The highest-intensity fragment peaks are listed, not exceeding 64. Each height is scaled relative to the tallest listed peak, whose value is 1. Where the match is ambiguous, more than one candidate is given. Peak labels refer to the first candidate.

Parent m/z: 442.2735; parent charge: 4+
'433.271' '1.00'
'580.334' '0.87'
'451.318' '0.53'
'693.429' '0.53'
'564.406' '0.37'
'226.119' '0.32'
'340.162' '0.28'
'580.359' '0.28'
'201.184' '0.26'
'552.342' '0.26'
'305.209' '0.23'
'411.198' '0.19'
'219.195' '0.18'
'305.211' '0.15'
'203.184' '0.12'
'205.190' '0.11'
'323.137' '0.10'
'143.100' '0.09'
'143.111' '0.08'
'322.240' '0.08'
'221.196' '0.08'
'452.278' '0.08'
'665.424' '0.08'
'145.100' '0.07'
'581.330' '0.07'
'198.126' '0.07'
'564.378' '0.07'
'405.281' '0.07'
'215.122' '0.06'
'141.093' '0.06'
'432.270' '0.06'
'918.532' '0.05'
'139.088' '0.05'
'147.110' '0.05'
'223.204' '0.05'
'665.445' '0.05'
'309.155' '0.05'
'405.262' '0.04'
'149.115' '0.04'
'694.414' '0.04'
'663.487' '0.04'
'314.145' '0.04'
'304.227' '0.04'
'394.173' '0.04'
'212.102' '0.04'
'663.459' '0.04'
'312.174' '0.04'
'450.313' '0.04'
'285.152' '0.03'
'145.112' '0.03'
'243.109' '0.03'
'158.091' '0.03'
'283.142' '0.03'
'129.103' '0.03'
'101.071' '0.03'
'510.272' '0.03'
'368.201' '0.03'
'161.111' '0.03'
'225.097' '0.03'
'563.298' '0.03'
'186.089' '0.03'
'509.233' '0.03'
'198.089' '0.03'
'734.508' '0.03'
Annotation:
433.271: b1
580.334: b2
451.318: y1
693.429: b3
564.406: y2
226.119: int. PQ
340.162: int. PQN
552.342: a2
411.198: int. PQNA
305.211: cleaved tag
665.424: a3
198.126: int. PQ-CO
405.281: a1
918.532: b5
314.145: int. QNA
663.459: y3
243.109: int. QN
158.091: int. NA-CO
101.071: immonium Q
186.089: int. NA
734.508: y4
Likeliest peptide: (+304.21)-QFLPQNAVLK(+304.21)
Certainty: near certain
Modifications: an iTRAQ 8-plex tag on the N-terminus and an iTRAQ 8-plex tag on K10
Elemental formula: C68[13C]14H136N20[15N]2O20
Calculated mass: 1765.0712 Da
Mass error: -3.5 ppm
Explained intensity: 62%
Protein match: Lipase A, lysosomal acid type (LIPA, A0ABI7WC50)

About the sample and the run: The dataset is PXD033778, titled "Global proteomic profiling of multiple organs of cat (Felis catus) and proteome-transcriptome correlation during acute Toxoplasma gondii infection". The sample analysed here came from Felis catus. Conditions of this sample: time: 7 days post-infection. The digesting enzyme was trypsin. Acquired on TripleTOF 5600.